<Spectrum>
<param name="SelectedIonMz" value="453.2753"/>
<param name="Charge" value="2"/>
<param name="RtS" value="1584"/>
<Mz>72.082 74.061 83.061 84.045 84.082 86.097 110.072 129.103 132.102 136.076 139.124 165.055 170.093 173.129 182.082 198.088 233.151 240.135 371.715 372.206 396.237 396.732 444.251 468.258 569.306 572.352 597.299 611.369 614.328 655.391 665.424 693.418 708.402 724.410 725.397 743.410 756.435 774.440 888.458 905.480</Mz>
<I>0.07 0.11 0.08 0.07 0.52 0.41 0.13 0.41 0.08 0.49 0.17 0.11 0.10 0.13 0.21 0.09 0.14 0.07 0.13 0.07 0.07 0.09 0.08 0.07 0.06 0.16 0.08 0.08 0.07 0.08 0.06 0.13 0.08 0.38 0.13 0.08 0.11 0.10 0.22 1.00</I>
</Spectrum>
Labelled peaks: 74.061 = Imm-T; 84.082 = Imm-K-17; 86.097 = Imm-L/I; 132.102 = y1; 173.129 = a2; 233.151 = y2; 444.251 = b4; 572.352 = b5; 655.391 = b6-18; 756.435 = b7-18; 774.440 = b7
Candidate: SLRSKTTI
Posterior probability: 0.95
PTMs: none
Monoisotopic mass: 904.5342 Da
Precursor error: +2.1 ppm
Intensity explained: 29%
Cleavages seen: 4 of 7
Protein: Rho guanine nucleotide exchange factor 2 (ARHGEF2, Q92974)
Taxon: Homo sapiens
Order not shown by the fragments: S1-S4

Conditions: Sample species: Homo sapiens. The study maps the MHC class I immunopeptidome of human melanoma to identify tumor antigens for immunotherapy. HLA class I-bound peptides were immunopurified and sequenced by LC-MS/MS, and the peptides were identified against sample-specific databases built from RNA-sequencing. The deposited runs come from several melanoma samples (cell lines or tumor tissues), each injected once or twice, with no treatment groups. Experimental condition: extract: MHC class I immunoprecipitated peptides. The experiment did not involve protease digestion of the sample. Mass spectrometer: orbitrap.